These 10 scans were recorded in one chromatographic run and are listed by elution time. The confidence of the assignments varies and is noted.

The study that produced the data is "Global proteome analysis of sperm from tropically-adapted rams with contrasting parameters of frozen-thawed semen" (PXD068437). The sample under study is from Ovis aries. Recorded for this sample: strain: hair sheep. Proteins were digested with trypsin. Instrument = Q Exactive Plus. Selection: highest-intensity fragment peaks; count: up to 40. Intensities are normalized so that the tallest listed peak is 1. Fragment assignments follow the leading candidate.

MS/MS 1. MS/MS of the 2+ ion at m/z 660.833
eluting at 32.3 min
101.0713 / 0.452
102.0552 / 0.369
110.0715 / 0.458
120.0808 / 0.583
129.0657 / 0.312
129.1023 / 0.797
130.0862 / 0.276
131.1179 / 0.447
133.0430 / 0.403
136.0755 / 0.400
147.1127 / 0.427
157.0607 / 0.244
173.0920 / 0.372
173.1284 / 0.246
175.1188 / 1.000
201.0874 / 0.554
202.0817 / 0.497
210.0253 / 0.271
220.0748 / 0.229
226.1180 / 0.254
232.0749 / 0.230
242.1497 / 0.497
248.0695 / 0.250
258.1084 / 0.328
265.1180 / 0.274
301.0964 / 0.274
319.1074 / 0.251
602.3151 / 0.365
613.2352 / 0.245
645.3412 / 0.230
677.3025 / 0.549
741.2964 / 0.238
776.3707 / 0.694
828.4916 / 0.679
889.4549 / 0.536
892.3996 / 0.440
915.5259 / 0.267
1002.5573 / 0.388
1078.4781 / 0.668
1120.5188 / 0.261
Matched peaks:
y1 +R 175.12
y7 828.49
y8 +S 915.53
y9 +S 1002.56
b2 +C(cam)S 248.07
b3 +A 319.11
b3-H2O 301.10
a1 133.04
a2 220.07
imm Q 101.07
Peptide candidates: {"C(cam)SASSPTQTLLR": "strong"}
Calculated monoisotopic mass: 1319.6503 Da | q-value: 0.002 | Cleavage: one end was not made by the enzyme

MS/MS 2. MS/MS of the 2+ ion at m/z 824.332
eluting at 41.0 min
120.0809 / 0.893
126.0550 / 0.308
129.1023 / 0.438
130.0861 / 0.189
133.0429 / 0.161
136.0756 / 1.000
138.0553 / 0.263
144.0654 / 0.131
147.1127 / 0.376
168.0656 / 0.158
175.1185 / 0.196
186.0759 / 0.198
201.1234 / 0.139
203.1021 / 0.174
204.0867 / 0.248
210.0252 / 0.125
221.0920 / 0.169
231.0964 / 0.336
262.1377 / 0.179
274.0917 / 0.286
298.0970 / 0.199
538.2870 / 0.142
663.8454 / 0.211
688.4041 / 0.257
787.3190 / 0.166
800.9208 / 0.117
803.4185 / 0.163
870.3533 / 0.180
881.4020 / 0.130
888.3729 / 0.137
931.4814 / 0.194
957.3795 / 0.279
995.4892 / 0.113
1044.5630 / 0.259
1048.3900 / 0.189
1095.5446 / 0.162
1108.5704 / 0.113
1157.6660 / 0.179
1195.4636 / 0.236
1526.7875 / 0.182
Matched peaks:
b2 +C(cam)H 298.10
b7 787.32
b8 +T 888.37
b9 +C(cam) 1048.39
b10 +F 1195.46
b8-H2O 870.35
a1 133.04
imm F 120.08
imm Y 136.08
Peptide candidates: {"C(cam)HPYGTATC(cam)FVYGD": "moderate"}

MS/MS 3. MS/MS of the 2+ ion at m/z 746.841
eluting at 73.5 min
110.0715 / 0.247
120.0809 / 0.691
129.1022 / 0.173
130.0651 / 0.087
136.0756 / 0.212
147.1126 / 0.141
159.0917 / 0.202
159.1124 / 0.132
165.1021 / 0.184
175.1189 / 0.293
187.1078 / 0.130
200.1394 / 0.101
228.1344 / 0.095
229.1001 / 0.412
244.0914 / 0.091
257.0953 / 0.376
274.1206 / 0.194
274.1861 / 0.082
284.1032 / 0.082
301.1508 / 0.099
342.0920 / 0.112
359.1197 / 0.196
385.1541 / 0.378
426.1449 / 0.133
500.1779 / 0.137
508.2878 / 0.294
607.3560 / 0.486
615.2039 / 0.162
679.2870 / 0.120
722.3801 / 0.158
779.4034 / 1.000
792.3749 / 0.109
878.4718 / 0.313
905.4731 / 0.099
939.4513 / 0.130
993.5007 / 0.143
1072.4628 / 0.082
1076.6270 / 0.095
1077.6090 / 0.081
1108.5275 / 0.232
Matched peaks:
y1 +R 175.12
y2 +V 274.19
y4 +SF 508.29
y5 +V 607.36
y6 +D 722.38
y7 +G 779.40
y8 +V 878.47
y9 +D 993.50
y10 +D 1108.53
b2 +C(pyrocam)L 257.10
b3 +Q 385.15
b4 +D 500.18
b5 +D 615.20
a2 229.10
internal VS-CO 159.11
internal VS 187.11
internal QD 244.09
internal QDD 359.12
imm F 120.08
Peptide candidates: {"C(pyrocam)LQDDVGDVSFVR": "moderate"}

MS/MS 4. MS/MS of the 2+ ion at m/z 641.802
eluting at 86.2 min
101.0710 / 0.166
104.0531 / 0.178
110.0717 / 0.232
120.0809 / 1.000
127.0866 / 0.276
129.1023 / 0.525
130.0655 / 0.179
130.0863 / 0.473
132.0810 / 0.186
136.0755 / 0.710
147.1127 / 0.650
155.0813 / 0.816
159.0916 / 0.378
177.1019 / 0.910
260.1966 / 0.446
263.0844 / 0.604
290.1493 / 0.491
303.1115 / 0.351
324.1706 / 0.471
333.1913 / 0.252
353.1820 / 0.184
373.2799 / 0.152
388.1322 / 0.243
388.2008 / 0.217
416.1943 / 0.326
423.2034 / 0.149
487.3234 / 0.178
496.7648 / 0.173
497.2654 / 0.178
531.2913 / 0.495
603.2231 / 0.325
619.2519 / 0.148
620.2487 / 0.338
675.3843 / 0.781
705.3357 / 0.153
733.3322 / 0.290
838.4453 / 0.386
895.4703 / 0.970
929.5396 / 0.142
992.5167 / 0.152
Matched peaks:
y1 +K 147.11
y2 +L 260.20
y3 +I 373.28
y4 +N 487.32
y6 +GM 675.38
y7 +Y 838.45
y8 +G 895.47
y9 +P 992.52
y9++ 496.76
b3 +C(pyrocam)FP 388.13
y1-H2O 129.10
y1-NH3 130.09
a2 263.08
internal PG-CO 127.09
internal PG 155.08
internal GMN 303.11
internal GMNI 416.19
internal PGYGMN 620.25
imm M 104.05
imm F 120.08
imm Y 136.08
y9++ isotope 497.27
Peptide candidates: {"C(pyrocam)FPGYGMNILK": "moderate"}

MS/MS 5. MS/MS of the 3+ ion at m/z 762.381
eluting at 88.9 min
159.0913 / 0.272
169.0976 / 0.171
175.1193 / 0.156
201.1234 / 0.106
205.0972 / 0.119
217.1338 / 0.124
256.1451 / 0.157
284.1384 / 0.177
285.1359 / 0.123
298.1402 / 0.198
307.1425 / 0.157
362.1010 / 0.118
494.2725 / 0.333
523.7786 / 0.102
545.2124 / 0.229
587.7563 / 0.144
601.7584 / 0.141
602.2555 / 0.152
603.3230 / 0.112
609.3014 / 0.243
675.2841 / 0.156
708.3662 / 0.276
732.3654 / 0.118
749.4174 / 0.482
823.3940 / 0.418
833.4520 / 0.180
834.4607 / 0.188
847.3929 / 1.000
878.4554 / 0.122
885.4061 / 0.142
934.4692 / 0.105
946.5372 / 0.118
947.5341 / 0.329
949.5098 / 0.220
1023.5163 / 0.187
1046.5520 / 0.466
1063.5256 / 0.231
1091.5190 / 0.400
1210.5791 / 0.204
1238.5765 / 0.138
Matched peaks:
y7 749.42
y8 +E 878.46
y10 +PA 1046.55
y10++ 523.78
b5 603.32
b6 +E 732.37
b7 +D 847.39
b9 +PF 1091.52
b10 +F 1238.58
a9 1063.53
a10 1210.58
internal PAE 298.14
Peptide candidates: {"RGELFEDPFFPAEPTSLGFK via the M+1 peak": "strong"}
Calculated monoisotopic mass: 2283.1212 Da | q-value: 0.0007 | Source protein: Calpain 11 (CAPN11, A0AC11CJD5)

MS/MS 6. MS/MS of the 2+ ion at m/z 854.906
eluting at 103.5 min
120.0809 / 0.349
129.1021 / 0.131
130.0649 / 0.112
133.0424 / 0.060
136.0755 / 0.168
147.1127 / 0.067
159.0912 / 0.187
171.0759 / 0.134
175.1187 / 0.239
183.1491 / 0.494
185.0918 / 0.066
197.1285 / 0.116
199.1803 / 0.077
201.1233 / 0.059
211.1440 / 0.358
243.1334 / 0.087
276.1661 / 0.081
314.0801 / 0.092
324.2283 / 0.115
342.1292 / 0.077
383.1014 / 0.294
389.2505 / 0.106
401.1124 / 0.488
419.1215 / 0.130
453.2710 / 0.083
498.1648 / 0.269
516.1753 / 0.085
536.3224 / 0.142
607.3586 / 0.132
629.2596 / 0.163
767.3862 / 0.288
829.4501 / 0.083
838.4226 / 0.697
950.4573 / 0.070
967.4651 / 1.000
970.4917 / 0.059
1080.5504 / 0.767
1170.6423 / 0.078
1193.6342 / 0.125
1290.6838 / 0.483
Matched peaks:
y1 +R 175.12
y2 +T 276.17
y3 +L 389.25
y4 +F 536.32
y5 +A 607.36
y6 +C(cam) 767.39
y7 +A 838.42
y8 +E 967.47
y9 +L 1080.55
y10 +L 1193.63
y11 +P 1290.68
b4 419.12
b5 +P 516.18
b6 +L 629.26
b3-H2O 314.08
b4-H2O 401.11
b5-H2O 498.16
internal PL-CO 183.15
internal SP 185.09
internal PL 211.14
internal LE 243.13
internal PLL 324.23
internal PLLE 453.27
imm F 120.08
imm C(cam) 133.04
Peptide candidates: {"C(pyrocam)STSPLLEAC(cam)AFLTR": "moderate"}

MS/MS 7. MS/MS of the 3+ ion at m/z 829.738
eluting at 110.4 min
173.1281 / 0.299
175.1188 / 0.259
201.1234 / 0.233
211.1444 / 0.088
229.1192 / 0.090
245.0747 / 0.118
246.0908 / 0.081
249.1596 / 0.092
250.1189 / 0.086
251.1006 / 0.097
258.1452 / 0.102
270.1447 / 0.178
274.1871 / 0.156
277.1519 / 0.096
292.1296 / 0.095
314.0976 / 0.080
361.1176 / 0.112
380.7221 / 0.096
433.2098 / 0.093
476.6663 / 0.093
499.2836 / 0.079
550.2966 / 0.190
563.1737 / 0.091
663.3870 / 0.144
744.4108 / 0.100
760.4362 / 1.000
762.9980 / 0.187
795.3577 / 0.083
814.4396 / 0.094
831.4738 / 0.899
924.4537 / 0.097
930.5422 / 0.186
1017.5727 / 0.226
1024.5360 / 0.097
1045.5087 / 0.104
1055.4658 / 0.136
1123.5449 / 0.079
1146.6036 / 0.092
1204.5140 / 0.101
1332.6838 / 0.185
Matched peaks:
y1 +R 175.12
y2 +V 274.19
y4 +FE 550.30
y5 +L 663.39
y6 +P 760.44
y6++ 380.72
y7 +A 831.47
y8 +V 930.54
y9 +S 1017.57
y10 +E 1146.60
y12 +AD 1332.68
b2 +SL 201.12
b9 1055.47
y7-NH3 814.44
b3-H2O 270.14
b4-H2O 433.21
a2 173.13
internal PL 211.14
internal EV 229.12
internal DE 245.07
internal NM 246.09
internal SY 251.10
internal SVA 258.15
internal MDN 361.12
Peptide candidates: {"SLSYLMDNMVADESVAPLFEVR via the M+1 peak": "very strong"}
Calculated monoisotopic mass: 2485.1869 Da | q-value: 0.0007

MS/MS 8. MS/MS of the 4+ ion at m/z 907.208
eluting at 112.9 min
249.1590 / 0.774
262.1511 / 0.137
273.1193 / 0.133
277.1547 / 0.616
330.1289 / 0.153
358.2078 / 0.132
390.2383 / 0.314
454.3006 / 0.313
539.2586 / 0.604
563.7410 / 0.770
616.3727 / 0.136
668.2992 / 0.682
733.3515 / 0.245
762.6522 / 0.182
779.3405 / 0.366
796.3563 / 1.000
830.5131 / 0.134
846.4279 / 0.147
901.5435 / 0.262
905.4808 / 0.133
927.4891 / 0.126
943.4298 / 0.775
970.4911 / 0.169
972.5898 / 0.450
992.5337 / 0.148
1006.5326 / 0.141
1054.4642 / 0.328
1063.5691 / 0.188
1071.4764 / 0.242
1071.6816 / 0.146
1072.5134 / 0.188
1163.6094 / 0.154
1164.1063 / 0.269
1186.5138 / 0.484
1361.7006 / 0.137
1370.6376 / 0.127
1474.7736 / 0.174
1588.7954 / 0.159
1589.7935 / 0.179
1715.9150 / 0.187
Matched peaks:
y2 +SR 262.15
y4 +NY 539.26
y5 +E 668.30
y6 +Q 796.36
y7 +F 943.43
y8 +Q 1071.48
y9 +D 1186.51
y11 +AL 1370.64
b2 +YL 277.15
b3 +I 390.24
b9 1063.57
b15 1715.92
b21++ 1163.61
y6-NH3 779.34
y8-NH3 1054.46
y12-H2O++ 733.35
a2 249.16
b21++ isotope 1164.11
Peptide candidates: {"YLIVDFSKPEAPLEIHSAMLALDQFQENYSR via the M+1 peak": "strong"}
Calculated monoisotopic mass: 3623.7970 Da | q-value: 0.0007

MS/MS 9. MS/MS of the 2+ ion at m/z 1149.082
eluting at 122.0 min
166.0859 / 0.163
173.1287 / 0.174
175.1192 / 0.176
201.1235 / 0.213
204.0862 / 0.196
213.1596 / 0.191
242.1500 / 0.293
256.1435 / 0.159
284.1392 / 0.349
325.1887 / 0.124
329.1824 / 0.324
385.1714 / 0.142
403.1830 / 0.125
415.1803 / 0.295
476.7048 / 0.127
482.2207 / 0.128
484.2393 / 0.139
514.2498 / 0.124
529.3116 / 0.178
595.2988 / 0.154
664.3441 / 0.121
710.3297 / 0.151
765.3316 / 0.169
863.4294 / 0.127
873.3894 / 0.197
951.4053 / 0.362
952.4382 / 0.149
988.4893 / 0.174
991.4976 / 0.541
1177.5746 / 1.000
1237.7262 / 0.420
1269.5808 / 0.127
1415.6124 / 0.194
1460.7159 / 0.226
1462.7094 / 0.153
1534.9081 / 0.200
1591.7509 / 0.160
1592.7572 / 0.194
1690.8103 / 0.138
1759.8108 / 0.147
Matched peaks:
y1 +F 166.09
b9 863.43
b11 +GA 991.50
b12 +W 1177.57
b14 +PW 1460.72
b15 +M 1591.75
b16 +V 1690.81
b17-H2O 1759.81
internal SLQ 329.18
internal PWM 415.18
internal PWMV 514.25
b15 isotope 1592.76
Peptide candidates: {"IIGGQDAAHGAWPWMVSLQIF": "strong"}
Calculated monoisotopic mass: 2296.1463 Da | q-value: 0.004 | Cleavage: one end was not made by the enzyme

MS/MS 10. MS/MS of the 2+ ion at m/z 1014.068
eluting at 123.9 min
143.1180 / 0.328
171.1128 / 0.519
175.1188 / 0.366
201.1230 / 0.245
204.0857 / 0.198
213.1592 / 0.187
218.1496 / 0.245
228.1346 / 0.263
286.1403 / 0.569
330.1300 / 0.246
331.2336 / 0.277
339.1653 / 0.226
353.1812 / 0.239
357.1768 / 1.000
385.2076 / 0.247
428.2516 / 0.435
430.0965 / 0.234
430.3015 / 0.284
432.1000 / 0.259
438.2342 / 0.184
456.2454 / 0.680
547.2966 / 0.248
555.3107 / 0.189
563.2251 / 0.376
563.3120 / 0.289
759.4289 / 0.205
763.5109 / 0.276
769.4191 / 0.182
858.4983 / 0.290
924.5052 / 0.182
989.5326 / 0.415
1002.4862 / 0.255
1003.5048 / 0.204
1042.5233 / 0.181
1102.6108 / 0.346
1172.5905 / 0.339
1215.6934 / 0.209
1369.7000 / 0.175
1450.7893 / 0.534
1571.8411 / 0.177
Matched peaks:
y2 +AK 218.15
y3 +L 331.23
y4 +V 430.30
y7 +DDV 759.43
y8 +V 858.50
y9 +M 989.53
y10 +L 1102.61
y11 +L 1215.69
b2 +AV 171.11
b4 +AD 357.18
b5 +V 456.25
b6 +V 555.31
b9 +QQL 924.51
y2-NH3 201.12
b4-H2O 339.17
b5-H2O 438.23
a2 143.12
a5 428.25
internal VL 213.16
internal VQ 228.13
internal VAD 286.14
internal VDD 330.13
internal VADV 385.21
Peptide candidates: {"AVADVVQQLLMVDDVVLAK via the M+1 peak": "very strong"}
Calculated monoisotopic mass: 2025.1180 Da | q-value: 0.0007 | Source protein: Chaperonin containing TCP1 subunit 8 like 2 (CCT8L2, A0AC11EAA5)